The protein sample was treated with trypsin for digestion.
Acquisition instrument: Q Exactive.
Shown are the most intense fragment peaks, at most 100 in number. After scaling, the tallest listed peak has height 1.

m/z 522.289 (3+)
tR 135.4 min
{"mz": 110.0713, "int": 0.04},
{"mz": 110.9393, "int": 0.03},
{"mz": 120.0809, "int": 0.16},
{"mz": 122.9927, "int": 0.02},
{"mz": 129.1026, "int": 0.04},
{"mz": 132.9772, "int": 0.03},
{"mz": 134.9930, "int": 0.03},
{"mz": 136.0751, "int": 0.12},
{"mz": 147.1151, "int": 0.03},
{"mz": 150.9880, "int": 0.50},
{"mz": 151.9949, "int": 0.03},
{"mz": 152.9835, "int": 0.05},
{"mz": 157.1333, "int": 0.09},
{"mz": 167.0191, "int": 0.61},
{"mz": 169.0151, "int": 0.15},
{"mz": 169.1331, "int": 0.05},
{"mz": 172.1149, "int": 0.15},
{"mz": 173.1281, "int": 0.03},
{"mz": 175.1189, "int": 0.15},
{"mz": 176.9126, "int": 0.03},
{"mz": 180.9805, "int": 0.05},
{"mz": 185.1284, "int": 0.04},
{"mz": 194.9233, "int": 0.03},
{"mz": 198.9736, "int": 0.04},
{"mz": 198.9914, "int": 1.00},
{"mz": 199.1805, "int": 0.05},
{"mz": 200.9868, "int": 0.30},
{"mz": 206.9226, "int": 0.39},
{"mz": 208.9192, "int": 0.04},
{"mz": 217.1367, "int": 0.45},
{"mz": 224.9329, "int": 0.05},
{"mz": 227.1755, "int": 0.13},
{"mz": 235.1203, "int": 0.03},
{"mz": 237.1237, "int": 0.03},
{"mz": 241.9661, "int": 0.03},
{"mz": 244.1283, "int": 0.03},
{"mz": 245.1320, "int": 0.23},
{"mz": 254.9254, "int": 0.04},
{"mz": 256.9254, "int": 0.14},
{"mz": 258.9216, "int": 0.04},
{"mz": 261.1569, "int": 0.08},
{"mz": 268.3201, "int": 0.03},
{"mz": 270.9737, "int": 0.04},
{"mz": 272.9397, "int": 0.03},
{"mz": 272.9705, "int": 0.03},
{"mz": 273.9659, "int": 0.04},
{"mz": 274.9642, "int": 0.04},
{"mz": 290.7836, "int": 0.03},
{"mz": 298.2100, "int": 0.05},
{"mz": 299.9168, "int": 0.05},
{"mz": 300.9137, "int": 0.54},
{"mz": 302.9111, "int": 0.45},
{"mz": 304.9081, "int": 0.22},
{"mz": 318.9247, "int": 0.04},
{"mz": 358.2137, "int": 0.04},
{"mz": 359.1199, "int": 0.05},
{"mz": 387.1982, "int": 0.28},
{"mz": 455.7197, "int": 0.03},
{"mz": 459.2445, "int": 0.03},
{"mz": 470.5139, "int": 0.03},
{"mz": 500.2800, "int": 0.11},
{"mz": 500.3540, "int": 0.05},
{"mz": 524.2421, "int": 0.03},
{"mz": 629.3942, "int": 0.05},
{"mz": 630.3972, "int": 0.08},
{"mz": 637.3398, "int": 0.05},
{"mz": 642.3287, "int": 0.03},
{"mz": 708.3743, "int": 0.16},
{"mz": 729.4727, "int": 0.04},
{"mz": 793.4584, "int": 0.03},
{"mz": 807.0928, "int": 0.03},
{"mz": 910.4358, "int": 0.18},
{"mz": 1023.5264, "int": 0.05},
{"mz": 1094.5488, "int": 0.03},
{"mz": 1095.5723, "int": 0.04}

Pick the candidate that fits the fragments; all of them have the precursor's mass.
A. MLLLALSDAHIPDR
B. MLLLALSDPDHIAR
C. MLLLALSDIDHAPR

A, i.e. MLLLALSDAHIPDR.

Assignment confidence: very high
Fragment assignments: 175.1189 = y1 | 387.1982 = y3 | 500.2800 = y4 | 637.3398 = y5 | 708.3743 = y6 | 910.4358 = y8 | 455.7197 = y8^2+ | 1023.5264 = y9 | 1094.5488 = y10 | 245.1320 = b2 | 358.2137 = b3 | 217.1367 = a2 | 298.2100 = internal LLA | 110.0713 = immonium H